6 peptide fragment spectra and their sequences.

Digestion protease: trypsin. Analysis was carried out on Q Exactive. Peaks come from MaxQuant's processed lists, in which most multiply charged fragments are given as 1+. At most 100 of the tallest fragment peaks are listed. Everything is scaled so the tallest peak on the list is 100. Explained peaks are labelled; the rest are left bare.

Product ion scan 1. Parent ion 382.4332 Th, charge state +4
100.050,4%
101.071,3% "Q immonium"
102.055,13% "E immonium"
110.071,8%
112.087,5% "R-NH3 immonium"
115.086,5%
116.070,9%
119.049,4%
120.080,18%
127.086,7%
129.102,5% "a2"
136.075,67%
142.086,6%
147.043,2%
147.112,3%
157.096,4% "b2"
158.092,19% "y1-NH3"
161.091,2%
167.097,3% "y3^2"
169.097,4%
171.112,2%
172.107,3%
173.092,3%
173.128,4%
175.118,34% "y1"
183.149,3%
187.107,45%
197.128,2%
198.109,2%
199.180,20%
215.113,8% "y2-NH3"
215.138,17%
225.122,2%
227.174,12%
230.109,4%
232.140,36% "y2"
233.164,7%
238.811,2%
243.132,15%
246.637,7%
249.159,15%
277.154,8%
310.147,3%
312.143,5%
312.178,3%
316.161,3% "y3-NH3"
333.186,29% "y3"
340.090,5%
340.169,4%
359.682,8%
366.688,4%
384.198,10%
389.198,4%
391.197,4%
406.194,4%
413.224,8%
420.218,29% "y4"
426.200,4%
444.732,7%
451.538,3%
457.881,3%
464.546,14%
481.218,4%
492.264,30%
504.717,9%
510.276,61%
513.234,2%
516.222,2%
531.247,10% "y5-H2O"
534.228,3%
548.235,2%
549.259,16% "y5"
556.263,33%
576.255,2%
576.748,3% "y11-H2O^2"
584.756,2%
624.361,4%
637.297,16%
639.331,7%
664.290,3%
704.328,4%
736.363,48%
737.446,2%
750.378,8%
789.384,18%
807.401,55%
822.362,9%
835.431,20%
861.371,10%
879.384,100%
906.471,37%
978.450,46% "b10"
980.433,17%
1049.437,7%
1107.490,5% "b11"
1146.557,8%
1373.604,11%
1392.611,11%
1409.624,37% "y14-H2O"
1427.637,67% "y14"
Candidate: VGSIQGALVDESTGR, carrying a calcium ion in place of two protons (+37.947 Da) at an undetermined site
Probability correct: 90%
Measured neutral mass: 1525.704 Da

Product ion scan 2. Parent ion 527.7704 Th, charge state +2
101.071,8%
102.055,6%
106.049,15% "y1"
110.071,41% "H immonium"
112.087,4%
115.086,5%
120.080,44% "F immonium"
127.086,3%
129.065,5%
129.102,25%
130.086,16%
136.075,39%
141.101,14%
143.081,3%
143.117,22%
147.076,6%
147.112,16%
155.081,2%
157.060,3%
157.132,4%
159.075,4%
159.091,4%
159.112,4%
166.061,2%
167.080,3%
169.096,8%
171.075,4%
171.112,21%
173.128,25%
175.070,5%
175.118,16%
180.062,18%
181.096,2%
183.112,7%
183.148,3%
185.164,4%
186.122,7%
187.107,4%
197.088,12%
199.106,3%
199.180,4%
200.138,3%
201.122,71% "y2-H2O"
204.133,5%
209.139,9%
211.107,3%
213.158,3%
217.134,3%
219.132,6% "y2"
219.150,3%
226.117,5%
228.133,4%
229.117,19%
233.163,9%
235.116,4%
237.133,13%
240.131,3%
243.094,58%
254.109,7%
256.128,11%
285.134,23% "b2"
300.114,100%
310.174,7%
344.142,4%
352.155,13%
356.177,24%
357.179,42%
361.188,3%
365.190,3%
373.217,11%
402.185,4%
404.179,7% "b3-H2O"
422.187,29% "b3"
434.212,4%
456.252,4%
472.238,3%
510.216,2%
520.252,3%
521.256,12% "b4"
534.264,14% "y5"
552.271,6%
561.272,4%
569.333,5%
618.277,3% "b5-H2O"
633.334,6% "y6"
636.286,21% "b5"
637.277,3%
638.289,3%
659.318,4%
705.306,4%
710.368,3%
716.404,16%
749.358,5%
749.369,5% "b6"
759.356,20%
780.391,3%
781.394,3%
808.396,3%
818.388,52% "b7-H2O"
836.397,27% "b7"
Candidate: FHHVDLSIS
Probability correct: 99%
PTMs: none | Error: +1.8 ppm | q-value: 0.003 | Measured neutral mass: 1053.526 Da

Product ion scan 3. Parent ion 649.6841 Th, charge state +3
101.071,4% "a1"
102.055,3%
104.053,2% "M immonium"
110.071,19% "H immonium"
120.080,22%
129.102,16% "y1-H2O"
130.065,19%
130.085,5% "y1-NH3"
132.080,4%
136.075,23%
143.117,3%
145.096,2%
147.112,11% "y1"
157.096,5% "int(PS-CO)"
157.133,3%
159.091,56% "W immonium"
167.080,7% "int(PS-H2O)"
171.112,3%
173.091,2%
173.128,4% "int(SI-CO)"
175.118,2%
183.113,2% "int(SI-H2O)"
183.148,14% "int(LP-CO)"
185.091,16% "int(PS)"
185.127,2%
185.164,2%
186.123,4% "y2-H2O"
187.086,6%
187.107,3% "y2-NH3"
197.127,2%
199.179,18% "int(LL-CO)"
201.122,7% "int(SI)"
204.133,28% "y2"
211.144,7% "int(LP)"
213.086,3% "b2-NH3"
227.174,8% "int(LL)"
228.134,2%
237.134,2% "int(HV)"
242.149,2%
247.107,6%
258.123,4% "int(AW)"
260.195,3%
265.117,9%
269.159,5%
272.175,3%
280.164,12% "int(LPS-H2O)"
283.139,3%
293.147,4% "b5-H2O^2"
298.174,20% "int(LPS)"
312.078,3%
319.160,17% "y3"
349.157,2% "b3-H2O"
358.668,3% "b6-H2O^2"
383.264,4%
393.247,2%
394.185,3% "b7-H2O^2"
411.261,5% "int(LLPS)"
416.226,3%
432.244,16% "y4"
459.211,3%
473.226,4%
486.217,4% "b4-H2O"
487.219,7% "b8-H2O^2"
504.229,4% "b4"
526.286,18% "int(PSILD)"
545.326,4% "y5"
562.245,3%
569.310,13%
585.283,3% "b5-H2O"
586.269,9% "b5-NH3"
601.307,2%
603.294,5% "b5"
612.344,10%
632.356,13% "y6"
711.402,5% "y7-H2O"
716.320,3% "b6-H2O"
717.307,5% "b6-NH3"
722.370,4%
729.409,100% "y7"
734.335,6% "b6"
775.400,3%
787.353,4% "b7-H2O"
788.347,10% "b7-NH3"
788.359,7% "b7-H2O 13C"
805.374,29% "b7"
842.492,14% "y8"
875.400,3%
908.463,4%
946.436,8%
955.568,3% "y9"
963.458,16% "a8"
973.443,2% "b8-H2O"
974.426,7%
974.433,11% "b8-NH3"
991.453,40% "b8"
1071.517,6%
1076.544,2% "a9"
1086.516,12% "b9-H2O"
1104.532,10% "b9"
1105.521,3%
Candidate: QTHHVMAWLLPSILDGK picked at isotope +1
Probability correct: 99%
PTMs: none | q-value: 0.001 | Measured neutral mass: 1946.030 Da (M+1 peak)

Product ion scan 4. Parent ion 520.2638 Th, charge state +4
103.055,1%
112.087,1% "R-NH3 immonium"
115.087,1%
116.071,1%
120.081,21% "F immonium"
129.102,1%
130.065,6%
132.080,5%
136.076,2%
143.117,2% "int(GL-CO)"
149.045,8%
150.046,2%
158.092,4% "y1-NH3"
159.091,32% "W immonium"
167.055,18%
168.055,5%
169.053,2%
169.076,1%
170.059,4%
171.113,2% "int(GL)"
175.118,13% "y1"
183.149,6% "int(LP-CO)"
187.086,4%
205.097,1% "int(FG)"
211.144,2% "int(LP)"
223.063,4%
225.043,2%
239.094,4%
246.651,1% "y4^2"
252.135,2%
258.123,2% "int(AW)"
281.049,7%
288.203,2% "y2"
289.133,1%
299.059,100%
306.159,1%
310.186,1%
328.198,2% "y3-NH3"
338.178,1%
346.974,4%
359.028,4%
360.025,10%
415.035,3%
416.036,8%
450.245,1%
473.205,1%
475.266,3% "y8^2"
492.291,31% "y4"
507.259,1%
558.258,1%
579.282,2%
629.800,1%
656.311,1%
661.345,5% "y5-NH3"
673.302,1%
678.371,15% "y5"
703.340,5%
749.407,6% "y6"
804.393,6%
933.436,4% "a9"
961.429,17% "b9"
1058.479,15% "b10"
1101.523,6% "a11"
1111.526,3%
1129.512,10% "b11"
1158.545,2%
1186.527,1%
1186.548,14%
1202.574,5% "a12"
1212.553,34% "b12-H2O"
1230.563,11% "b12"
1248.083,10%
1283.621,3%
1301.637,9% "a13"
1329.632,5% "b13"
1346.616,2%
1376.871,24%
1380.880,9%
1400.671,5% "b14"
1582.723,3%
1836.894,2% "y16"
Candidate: AGLPIVNEEPATVAWFGLR + a calcium ion in place of two protons (+37.947 Da) (site open)
Probability correct: 90%
Measured neutral mass: 2077.026 Da

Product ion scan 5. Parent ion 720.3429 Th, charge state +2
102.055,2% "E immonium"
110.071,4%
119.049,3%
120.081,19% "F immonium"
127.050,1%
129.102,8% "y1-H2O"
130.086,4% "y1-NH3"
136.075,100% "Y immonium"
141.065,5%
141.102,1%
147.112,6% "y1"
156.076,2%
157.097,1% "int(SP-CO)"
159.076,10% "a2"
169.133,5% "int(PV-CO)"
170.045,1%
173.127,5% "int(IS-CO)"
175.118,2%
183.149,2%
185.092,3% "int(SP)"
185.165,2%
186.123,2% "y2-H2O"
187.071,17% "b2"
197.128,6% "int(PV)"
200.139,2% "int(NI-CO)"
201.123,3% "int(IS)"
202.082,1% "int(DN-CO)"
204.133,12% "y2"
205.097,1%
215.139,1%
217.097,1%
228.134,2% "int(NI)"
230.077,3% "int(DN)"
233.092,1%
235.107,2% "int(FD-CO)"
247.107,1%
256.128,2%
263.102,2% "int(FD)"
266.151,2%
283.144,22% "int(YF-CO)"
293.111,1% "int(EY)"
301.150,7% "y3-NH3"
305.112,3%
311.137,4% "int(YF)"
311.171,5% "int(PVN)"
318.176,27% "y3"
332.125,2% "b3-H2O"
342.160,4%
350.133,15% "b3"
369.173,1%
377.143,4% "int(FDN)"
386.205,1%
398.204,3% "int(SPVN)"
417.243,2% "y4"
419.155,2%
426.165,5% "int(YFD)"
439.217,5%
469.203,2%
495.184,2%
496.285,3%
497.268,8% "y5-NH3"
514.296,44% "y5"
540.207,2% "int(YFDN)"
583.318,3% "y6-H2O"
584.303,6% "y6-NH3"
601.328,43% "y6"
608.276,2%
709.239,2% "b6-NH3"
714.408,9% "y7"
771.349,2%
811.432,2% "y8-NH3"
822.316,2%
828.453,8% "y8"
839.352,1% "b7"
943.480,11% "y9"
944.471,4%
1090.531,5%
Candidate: GEYFDNISPVNGK
Probability correct: 99%
PTMs: none | Error: -1.1 ppm | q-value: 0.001 | Measured neutral mass: 1438.671 Da

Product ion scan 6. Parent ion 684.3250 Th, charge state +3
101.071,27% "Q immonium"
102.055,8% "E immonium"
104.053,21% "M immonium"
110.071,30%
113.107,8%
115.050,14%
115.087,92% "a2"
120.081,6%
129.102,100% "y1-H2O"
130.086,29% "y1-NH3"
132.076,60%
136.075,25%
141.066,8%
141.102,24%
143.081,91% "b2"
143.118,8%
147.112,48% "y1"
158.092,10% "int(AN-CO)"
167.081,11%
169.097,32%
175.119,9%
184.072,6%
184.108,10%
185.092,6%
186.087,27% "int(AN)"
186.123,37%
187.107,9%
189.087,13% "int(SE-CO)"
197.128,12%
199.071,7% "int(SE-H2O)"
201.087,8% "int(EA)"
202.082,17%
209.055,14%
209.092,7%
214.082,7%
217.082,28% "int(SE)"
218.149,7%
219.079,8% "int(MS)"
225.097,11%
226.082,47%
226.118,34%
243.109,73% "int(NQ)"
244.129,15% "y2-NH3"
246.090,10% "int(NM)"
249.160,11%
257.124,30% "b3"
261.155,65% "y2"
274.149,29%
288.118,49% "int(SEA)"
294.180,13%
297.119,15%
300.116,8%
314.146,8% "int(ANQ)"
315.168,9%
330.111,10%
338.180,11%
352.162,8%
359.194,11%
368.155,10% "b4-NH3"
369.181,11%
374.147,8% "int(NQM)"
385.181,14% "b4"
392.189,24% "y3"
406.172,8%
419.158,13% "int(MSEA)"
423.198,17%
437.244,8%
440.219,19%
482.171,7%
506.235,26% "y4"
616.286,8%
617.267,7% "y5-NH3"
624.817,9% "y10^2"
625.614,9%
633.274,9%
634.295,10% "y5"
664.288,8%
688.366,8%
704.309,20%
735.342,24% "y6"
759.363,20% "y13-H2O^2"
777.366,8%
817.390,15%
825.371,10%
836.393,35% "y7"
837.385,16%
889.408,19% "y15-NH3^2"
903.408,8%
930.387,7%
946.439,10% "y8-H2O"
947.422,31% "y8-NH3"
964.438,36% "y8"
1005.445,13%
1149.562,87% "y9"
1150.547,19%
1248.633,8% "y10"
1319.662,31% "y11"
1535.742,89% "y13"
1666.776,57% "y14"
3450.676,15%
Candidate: AANQMSEAVK[+57.0215]QTTQNMNK
Probability correct: 90%
PTMs: carbamidomethylation on K10 | Error: -1.9 ppm | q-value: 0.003 | Measured neutral mass: 2049.953 Da